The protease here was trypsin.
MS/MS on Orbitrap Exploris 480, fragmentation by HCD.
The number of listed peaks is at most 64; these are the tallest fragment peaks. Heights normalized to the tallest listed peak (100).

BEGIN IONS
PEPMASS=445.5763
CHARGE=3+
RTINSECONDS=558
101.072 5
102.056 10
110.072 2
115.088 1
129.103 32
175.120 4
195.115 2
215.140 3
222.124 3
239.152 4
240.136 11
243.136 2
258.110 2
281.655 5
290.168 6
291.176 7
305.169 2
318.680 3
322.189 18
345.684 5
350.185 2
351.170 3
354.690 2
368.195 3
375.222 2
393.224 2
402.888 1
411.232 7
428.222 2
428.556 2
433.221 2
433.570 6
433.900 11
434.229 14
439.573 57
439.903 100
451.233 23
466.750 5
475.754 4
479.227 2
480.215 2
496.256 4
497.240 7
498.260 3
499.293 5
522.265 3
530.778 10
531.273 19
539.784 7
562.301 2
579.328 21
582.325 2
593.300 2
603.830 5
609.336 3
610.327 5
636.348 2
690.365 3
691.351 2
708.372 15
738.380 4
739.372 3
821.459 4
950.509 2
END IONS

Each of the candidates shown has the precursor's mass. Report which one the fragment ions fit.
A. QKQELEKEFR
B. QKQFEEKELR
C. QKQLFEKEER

(A)
Matches among the b and y ions: 13 for A, 5 for B and 5 for C.

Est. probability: 99%
Assignments:
175.120 y1
322.189 y2
451.233 y3
579.328 y4
290.168 y4++
708.372 y5
354.690 y5++
821.459 y6
411.232 y6++
950.509 y7
475.754 y7++
539.784 y8++
603.830 y9++
402.888 y9+++
433.221 y3-H2O
562.301 y4-NH3
281.655 y4-NH3++
690.365 y5-H2O
691.351 y5-NH3
345.684 y5-H2O++
466.750 y7-H2O++
530.778 y8-H2O++
531.273 y8-NH3++
239.152 b2-H2O
240.136 b2-NH3
368.195 b3-NH3
496.256 b4-H2O
497.240 b4-NH3
609.336 b5-H2O
610.327 b5-NH3
738.380 b6-H2O
739.372 b6-NH3
498.260 b8-H2O++
101.072 a1
439.573 precursor-H2O+++
439.903 precursor-NH3+++
215.140 internal EL-CO
243.136 internal EL
258.110 internal QE
499.293 internal KQEL
102.056 immonium E